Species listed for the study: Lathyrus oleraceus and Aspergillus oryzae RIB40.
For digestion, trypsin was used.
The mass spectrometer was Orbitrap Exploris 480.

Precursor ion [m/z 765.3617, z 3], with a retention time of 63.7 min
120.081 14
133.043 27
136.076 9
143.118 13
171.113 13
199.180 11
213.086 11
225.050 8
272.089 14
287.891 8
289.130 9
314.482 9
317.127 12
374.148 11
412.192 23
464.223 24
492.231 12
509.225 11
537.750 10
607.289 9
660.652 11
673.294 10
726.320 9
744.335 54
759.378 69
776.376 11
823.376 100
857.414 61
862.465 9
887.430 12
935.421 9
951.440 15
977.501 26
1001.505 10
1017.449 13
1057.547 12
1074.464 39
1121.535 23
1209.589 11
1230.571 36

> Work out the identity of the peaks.
464.223: y4+
726.320: y6+
823.376: y7+
412.192: y7++
951.440: y8+
1121.535: y10+
673.294: b6+
744.335: b7+
857.414: b8+
1017.449: b9+
509.225: b9++
1074.464: b10+
1230.571: b12+
759.378: y7-CH4SO+
1057.547: y10-CH4SO+
776.376: b15-NH3++
143.118: GL-CO internal
171.113: GL internal
317.127: C(cam)GV internal
374.148: C(cam)GVG internal
120.081: imm(F)
133.043: imm(C(cam))
136.076: imm(Y)

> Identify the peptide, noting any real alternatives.
HGVTDYAIC(cam)GVGLQPFDAAM(ox)R [99%]

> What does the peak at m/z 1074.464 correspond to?
You are looking at b10+ at m/z 1074.464, which corresponds to the first 10 residues (HGVTDYAICG), charge 1+.

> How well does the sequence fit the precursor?
+0.6 ppm, based on a calculated m/z of 765.3613.

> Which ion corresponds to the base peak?
The peak at m/z 823.376 is y7+: the last 7 residues (PFDAAMR), charge 1+.

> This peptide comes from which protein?
Mannitol 2-dehydrogenase (AO090011000230, Q2U100, Aspergillus oryzae), residues 61 to 81.